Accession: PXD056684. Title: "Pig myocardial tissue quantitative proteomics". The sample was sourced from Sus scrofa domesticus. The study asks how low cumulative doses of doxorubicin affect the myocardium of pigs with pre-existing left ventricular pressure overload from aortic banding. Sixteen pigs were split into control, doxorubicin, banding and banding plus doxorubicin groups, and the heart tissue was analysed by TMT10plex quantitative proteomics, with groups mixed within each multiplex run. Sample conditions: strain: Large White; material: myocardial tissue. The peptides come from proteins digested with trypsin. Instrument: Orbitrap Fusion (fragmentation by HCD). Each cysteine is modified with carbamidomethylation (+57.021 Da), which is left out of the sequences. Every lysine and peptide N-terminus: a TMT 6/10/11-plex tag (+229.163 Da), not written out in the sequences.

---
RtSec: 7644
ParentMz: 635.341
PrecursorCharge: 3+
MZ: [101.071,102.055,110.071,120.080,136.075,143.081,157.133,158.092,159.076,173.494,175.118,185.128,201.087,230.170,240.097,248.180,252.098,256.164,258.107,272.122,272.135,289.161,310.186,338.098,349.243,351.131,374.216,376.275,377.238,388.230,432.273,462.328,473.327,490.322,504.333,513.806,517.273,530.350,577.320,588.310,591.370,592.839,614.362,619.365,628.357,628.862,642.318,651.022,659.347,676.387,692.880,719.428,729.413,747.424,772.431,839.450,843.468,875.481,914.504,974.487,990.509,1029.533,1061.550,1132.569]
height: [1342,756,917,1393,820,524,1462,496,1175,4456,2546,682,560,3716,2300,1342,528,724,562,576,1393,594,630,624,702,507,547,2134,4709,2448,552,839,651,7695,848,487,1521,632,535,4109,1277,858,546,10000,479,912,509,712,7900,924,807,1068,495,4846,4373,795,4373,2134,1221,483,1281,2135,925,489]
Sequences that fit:
1. FLEQQN[+0.9840]AALAAEVNR, probability 0.99
Modified residues: deamidation on N6; Theoretical neutral mass: 1903.0002 Da; Matched intensity: 78%; Backbone bonds with an ion: 14 of 14; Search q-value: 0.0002; Precursor neutral mass: 1903.001 Da
Peak identities: [(101.07, "imm(Q)"), (102.06, "imm(E)"), (120.08, "imm(F)"), (143.08, "int AA"), (157.13, "int AL-CO"), (158.09, "y1-NH3"), (175.12, "y1"), (185.13, "int AL"), (201.09, "int AE"), (230.17, "whole tag"), (240.10, "int EQ-H2O"), (256.16, "int AAL"), (258.11, "int EQ"), (272.12, "int AAE"), (272.14, "y2-NH3"), (289.16, "y2"), (349.24, "a1"), (377.24, "b1"), (388.23, "y3"), (462.33, "a2"), (490.32, "b2"), (517.27, "y4"), (588.31, "y5"), (591.37, "a3"), (619.37, "b3"), (642.32, "y6-NH3"), (659.35, "y6"), (719.43, "a4"), (729.41, "b4-H2O"), (747.42, "b4"), (772.43, "y7"), (843.47, "y8"), (875.48, "b5"), (914.50, "y9"), (990.51, "b6"), (1029.53, "y10"), (1061.55, "b7")]